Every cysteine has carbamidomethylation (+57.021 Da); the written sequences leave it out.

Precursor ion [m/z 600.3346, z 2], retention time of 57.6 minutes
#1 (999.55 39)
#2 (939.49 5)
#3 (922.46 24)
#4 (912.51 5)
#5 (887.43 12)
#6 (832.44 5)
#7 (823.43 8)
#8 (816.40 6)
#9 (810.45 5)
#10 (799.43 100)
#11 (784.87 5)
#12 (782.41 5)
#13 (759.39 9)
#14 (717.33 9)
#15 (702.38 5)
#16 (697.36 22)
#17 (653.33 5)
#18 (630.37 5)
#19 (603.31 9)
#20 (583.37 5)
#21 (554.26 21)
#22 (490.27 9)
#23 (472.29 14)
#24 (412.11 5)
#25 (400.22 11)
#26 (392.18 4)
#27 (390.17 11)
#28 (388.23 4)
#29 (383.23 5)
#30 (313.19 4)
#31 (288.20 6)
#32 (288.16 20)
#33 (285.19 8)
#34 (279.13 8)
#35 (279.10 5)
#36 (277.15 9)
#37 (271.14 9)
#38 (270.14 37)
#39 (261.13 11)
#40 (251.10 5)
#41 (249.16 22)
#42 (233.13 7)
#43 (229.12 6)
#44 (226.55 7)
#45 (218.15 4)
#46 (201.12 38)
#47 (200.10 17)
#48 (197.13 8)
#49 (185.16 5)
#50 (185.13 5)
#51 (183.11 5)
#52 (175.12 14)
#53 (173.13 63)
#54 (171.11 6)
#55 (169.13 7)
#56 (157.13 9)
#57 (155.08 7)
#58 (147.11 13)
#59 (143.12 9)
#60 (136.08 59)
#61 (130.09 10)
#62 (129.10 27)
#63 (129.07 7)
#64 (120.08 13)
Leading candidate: TVSIPVGEELR
Match confidence: 99%
PTMs: none; Theoretical neutral mass: 1198.6558 Da; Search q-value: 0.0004; From protein: Type III secretion system ATPase, FliI/YscN (Ferpe_0492, H9UAT7); Location: 101-111; Taxon: Fervidobacterium pennivorans; Observed mass: 1198.655 Da
Annotation:
169.13	internal PV-CO
173.13	a2
175.12	y1
183.11	b2-H2O
197.13	internal PV
201.12	b2
270.14	b3-H2O
288.16	b3
288.20	y2
400.22	y7^2
603.31	y5
702.38	y6
782.41	y7-NH3
799.43	y7
912.51	y8
999.55	y9
Likely co-fragmented peptide: AGAIAVYPM(ox)YK (2+), giving b2 129.07, y1 147.11, b3 200.10, b4 313.19, y4 554.26, y5 717.33, y6 816.40, y7 887.43

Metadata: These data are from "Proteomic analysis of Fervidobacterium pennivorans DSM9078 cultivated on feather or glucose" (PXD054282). Material from Fervidobacterium pennivorans DSM 9078 was analysed. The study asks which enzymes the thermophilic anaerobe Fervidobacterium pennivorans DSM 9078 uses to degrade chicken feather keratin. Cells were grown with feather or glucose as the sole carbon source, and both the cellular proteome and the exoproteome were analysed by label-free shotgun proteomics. Conditions of this sample: strain: DSM 9078; genome: CP003260. enzyme=trypsin. The spectra were recorded on Orbitrap Exploris 480.